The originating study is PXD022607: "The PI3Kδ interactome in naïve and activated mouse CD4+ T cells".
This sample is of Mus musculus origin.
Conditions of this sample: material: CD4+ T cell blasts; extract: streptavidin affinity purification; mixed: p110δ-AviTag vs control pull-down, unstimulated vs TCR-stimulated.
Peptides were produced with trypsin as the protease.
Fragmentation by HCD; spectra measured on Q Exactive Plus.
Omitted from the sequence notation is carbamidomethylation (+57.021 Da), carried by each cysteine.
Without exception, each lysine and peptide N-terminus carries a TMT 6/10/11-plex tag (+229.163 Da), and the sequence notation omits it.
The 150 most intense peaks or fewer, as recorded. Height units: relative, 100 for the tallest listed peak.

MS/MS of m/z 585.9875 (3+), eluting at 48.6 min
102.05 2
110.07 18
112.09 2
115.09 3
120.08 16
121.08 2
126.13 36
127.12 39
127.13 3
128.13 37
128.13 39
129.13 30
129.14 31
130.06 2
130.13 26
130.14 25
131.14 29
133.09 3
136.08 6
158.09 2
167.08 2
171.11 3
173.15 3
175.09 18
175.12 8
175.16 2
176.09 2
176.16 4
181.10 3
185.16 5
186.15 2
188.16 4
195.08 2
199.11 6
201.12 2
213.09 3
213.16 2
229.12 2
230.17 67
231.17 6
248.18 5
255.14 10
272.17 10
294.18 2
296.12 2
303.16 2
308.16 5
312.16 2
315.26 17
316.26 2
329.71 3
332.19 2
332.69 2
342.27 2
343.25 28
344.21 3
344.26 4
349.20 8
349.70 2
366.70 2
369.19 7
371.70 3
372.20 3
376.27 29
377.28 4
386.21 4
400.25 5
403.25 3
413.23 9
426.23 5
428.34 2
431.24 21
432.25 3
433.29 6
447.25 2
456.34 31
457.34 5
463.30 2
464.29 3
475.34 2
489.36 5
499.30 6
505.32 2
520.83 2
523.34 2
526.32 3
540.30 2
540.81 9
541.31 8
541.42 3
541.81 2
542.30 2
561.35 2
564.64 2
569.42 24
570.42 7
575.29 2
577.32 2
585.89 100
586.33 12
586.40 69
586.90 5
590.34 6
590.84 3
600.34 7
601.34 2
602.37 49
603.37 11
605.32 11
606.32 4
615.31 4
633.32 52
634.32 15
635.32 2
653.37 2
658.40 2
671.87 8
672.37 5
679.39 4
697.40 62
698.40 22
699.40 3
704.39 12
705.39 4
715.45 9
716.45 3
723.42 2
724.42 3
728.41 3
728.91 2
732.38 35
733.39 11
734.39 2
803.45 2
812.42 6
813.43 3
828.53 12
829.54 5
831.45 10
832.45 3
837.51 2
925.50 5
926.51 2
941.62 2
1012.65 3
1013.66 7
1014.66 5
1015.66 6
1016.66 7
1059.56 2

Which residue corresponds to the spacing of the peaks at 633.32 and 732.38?
The two peaks differ by 99.06; this matches valine (V), residue mass 99.07.

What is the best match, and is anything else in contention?
1) GGSW(ox)VVIDPTINPR (90%)

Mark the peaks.
  175.12 y1
  272.17 y2
  386.21 y3
  499.30 y4
  600.34 y5
  697.40 y6
  349.20 y6++
  812.42 y7
  925.50 y8
  344.21 b2
  431.24 b3
  633.32 b4
  732.38 b5
  831.45 b6
  1059.56 b8
  158.09 y1-NH3
  255.14 y2-NH3
  369.19 y3-NH3
  679.39 y6-H2O
  413.23 b3-H2O
  615.31 b4-H2O
  403.25 a3
  605.32 a4
  704.39 a5
  803.45 a6
  426.23 internal PTIN
  112.09 imm. R-NH3
  230.17 cleaved tag
  126.13 reporter ion
  127.12 reporter ion
  127.13 reporter ion
  128.13 reporter ion
  128.13 reporter ion
  129.13 reporter ion
  129.14 reporter ion
  130.13 reporter ion
  130.14 reporter ion
  131.14 reporter ion
  231.17 cleaved tag isotope
  349.70 y6++ isotope
  432.25 b3 isotope
  601.34 y5 isotope
  606.32 a4 isotope
  634.32 b4 isotope
  635.32 b4 2nd isotope
  698.40 y6 isotope
  699.40 y6 2nd isotope
  705.39 a5 isotope
  733.39 b5 isotope
  734.39 b5 2nd isotope
  813.43 y7 isotope
  832.45 b6 isotope
  926.51 y8 isotope

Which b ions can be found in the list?
b2, b3, b4, b5, b6 and b8.

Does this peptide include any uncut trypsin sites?
None were missed.

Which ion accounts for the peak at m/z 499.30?
Ion: y4. m/z: 499.30. Corresponds to the last 4 residues (INPR), charge 1+.

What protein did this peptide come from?
Acetyl-CoA carboxylase 1 (Acaca, Q5SWU9), residues 2089 to 2102.